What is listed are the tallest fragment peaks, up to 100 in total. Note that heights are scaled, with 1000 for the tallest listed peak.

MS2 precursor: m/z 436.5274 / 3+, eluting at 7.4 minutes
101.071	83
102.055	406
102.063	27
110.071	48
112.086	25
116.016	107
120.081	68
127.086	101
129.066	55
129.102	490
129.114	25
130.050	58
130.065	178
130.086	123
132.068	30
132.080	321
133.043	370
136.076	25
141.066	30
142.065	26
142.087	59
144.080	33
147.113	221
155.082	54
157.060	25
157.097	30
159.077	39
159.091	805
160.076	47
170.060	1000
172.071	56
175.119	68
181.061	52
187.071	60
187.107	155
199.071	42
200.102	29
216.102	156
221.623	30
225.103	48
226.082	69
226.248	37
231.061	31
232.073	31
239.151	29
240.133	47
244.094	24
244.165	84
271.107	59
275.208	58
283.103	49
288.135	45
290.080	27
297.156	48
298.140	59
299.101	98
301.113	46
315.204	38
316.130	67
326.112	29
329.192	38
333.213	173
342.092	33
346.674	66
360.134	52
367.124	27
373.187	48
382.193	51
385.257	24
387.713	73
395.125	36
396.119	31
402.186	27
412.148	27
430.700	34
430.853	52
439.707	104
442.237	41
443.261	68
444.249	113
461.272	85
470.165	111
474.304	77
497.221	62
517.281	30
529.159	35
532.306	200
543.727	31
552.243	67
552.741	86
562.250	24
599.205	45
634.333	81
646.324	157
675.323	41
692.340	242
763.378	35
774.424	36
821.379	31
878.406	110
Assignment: WENGEC[Carbamidomethyl]AQK[Carboxymethyl]K, 75%
Measured neutral mass: 1306.560 Da
Explained peaks:
101.071	imm Q
102.055	imm E
129.102	y1-H2O
130.086	y1-NH3
133.043	imm C(cam)
147.113	y1
159.091	imm W
283.103	internal-ENG-H2O
288.135	a2
301.113	internal-ENG
315.204	y2-H2O
316.130	b2
333.213	y2
346.674	y5^2
360.134	internal-C[Carbamidomethyl]AQ
402.186	y6-H2O^2
430.700	y7-H2O^2
430.853	p-NH3^3
439.707	y7^2
443.261	y3-H2O
444.249	y3-NH3
461.272	y3
470.165	b4-NH3
532.306	y4
552.243	y9-H2O^2
552.741	y9-NH3^2
599.205	b5-NH3
692.340	y5
821.379	y6
878.406	y7

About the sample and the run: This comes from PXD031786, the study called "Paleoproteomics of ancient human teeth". The material is from Homo sapiens. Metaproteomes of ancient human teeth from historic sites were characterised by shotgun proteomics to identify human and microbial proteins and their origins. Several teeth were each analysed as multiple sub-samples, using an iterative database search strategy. Proteins were cut into peptides with trypsin. Mass spectrometer used: Orbitrap Exploris 480.